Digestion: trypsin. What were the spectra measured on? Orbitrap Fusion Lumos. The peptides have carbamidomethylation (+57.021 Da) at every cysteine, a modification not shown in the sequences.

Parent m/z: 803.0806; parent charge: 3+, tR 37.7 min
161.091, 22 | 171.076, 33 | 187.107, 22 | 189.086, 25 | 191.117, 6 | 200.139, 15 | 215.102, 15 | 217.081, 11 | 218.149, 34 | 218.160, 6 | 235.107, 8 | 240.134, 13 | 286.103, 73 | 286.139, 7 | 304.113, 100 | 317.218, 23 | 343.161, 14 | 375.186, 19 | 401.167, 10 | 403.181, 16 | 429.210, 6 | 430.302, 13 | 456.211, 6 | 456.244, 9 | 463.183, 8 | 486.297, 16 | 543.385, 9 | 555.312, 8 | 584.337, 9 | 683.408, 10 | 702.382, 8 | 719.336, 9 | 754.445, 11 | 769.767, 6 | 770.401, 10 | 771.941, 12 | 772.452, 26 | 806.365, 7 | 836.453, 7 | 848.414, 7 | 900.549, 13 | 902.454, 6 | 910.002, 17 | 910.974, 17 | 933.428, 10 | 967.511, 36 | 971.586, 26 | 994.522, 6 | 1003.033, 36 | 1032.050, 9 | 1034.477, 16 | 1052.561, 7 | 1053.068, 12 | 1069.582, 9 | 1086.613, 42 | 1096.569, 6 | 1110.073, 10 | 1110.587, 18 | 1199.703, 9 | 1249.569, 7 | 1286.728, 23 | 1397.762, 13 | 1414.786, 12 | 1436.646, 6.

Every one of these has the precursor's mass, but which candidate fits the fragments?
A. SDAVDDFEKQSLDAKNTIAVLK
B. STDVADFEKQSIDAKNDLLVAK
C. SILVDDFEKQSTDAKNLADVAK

The peptide is STDVADFEKQSIDAKNDLLVAK (B). The counts of b and y ions that match are 2 for A, 22 for B and 2 for C.

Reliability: 99%
Marked peaks: 161.091 [a2]; 171.076 [b2-H2O]; 187.107 [internal DV-CO]; 189.086 [b2]; 200.139 [y2-H2O]; 215.102 [internal DV]; 217.081 [internal TD]; 218.149 [y2]; 286.103 [b3-H2O]; 286.139 [internal DVA]; 304.113 [b3]; 317.218 [y3]; 343.161 [internal NDL]; 375.186 [a4]; 401.167 [internal DVAD]; 403.181 [b4]; 429.210 [internal DAKN]; 430.302 [y4]; 456.211 [b5-H2O]; 456.244 [internal NDLL]; 463.183 [internal ADFE]; 486.297 [y9++]; 543.385 [y5]; 754.445 [y7-H2O]; 771.941 [y14++]; 772.452 [y7]; 900.549 [y8]; 910.002 [y16++]; 967.511 [y17++]; 971.586 [y9]; 994.522 [y18-NH3++]; 1003.033 [y18++]; 1052.561 [y19++]; 1053.068 [y19++ isotope]; 1069.582 [y10-NH3]; 1086.613 [y10]; 1110.073 [y20++]; 1199.703 [y11]; 1286.728 [y12]; 1397.762 [y13-NH3]; 1414.786 [y13]; 1436.646 [b13]